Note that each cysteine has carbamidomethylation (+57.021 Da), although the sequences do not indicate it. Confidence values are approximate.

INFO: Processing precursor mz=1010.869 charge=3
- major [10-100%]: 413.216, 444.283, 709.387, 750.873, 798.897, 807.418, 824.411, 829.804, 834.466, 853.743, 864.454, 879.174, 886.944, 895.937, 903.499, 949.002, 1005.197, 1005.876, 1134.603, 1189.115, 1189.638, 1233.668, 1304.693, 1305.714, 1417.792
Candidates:
- GVGQANKPDETSKTSILAVSDVSSSKPSIK (low, 60%)
Peaks accounted for: 444.283 -> y4, 1134.603 -> y11, 1233.668 -> y12, 1304.693 -> y13, 1417.792 -> y14, 709.387 -> y14^2+, 413.216 -> b5, 750.873 -> b15^2+, 807.418 -> b16^2+, 949.002 -> b19^2+, 798.897 -> b16-NH3^2+, 1005.197 -> prec-NH3^3+

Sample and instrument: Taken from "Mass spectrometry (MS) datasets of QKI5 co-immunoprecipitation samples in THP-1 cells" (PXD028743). Source organism: Homo sapiens. The sample: strain: THP-1; material: nuclear lysate; treatment: anti-QKI5 immunoprecipitation. The proteins were cleaved with trypsin. How were the spectra acquired? On Q Exactive, using HCD.